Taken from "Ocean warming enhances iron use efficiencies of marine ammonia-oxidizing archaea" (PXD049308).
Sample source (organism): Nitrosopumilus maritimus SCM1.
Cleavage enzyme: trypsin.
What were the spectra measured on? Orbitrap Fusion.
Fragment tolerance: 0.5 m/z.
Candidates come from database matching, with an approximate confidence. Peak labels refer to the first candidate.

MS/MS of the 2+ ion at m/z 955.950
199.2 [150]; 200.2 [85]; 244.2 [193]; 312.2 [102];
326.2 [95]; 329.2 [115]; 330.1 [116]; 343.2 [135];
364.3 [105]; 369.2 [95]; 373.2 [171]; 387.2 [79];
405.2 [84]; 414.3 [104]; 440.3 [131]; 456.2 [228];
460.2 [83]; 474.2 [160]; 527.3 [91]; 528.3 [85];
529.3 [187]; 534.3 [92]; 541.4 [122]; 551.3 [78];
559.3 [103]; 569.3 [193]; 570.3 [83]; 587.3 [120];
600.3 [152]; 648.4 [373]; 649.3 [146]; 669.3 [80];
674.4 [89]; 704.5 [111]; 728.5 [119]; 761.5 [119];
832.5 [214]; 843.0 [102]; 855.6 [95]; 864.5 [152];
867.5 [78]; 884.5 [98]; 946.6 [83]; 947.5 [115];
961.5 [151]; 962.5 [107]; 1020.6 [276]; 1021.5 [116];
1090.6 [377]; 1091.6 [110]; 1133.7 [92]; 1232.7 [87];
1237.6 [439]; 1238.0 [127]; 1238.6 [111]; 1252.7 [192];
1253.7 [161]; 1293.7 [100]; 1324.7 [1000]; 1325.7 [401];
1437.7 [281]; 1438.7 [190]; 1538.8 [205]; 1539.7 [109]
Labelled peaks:
mz,ion
405.2,y3
534.3,y4
648.4,y5
761.5,y6
832.5,y7
961.5,y8
1090.6,y9
1237.6,y10
1324.7,y11
1437.7,y12
1538.8,y13
244.2,b3
373.2,b4
474.2,b5
587.3,b6
674.4,b7
387.2,y3-H2O
456.2,b5-H2O
569.3,b6-H2O
559.3,a6
570.3,b6-H2O 13C
649.3,y5 13C
962.5,y8 13C
1091.6,y9 13C
1325.7,y11 13C
1438.7,y12 13C
1539.7,y13 13C
Ranked matches:
1. SGVETLSFEEAINEEEK [99%]
Formula: C81H127N19O34
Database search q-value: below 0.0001
Protein: Sulfotransferase (Nmar_0166, A9A1U1)
Organism: Nitrosopumilus maritimus
Residues whose order the peaks leave open: S1-V3, E15-K17